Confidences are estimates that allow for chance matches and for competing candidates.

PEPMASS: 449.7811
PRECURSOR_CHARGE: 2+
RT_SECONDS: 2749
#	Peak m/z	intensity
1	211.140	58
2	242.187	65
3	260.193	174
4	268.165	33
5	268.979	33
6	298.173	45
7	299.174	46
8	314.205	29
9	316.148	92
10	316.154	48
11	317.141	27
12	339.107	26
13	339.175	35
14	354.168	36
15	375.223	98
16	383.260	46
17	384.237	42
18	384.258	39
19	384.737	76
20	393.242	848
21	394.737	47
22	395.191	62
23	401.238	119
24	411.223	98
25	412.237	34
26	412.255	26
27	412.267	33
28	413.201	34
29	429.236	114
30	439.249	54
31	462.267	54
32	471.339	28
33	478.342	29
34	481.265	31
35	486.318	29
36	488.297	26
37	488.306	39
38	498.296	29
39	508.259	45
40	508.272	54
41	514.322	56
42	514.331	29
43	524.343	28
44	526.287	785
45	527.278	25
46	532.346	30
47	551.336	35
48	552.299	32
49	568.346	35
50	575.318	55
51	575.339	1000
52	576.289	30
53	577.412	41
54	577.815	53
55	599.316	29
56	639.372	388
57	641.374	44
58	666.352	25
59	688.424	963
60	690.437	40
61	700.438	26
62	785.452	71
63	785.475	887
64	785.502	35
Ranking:
* LPLSIDIK | 0.99
Modifications: none | Calculated mass: 897.5535 Da | Mass error: -6.5 ppm | Share of listed intensity explained: 73% | Residues the ladder does not order: I7-K8
Fragment ions:
- y2, 260.193
- y3, 375.223
- y4, 488.306
- y5, 575.339
- y6, 688.424
- y7, 785.475
- y7^2, 393.242
- b5, 524.343
- b6, 639.372
- y2-H2O, 242.187
- y7-H2O^2, 384.237
- internal-PLS, 298.173
- internal-LSI, 314.205
- internal-SID, 316.148
- internal-LSID, 429.236
- internal-PLSID, 526.287

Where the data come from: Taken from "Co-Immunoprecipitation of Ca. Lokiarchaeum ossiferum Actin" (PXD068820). The biological material was derived from Candidatus Lokiarchaeum ossiferum. Conditions of this sample: material: formaldehyde-crosslinked cell lysate; treatment: IgG beads (control); extract: immunoprecipitation, on-bead digest. Proteins were digested with trypsin. The instrument was timsTOF HT.